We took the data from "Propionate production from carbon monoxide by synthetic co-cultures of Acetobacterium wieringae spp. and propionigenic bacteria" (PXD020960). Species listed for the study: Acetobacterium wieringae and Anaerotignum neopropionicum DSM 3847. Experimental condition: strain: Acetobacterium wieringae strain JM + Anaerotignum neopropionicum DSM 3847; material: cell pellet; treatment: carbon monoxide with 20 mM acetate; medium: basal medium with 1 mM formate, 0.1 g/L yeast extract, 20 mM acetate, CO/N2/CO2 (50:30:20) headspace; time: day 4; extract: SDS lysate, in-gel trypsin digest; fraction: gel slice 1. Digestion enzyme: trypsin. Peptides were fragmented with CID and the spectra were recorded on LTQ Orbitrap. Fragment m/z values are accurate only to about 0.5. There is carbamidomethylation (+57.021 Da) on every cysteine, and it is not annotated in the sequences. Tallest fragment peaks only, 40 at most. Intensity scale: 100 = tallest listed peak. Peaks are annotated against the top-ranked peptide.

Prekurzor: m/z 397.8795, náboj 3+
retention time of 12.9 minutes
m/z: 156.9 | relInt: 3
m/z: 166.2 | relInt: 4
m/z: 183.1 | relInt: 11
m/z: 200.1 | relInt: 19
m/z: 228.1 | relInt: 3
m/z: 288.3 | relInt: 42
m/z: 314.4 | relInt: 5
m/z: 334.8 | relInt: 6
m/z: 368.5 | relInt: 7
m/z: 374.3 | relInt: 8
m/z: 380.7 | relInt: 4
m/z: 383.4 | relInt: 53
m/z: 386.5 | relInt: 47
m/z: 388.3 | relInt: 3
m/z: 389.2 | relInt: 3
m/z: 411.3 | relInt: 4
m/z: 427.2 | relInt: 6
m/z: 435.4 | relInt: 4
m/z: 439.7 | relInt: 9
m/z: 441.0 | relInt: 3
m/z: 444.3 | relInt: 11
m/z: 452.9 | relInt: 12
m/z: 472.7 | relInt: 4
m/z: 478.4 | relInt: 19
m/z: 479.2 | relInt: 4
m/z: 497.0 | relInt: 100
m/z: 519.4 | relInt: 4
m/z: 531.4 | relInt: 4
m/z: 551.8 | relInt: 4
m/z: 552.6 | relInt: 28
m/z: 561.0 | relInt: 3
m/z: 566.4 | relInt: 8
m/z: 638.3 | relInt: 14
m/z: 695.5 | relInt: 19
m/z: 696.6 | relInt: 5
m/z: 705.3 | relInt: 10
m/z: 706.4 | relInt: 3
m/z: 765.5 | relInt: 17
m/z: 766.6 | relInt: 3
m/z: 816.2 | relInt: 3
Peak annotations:
ion	m/z
y2	288.3
y4	531.4
y5²⁺	334.8
y6	765.5
y6²⁺	383.4
y7²⁺	439.7
y8²⁺	497.0
y9²⁺	561.0
b2	200.1
b4	427.2
b8²⁺	452.9
b2-NH3	183.1
b7-H2O²⁺	386.5
y6 isotope	766.6
First choice: AQNIPHQDLR
P(correct): 0.99
PTMs: none; Elemental formula: C50H82N18O16; Mass error: +0.9 ppm; Intensity explained: 64%; Bond coverage: 7 of 9; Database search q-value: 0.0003; Protein: Rhodanese domain-containing protein (LNN31_13280, A0ABY6HK59); Species: Acetobacterium wieringae; Neutral mass: 1190.617 Da; Residues the ladder does not order: Q7-D8, L9-R10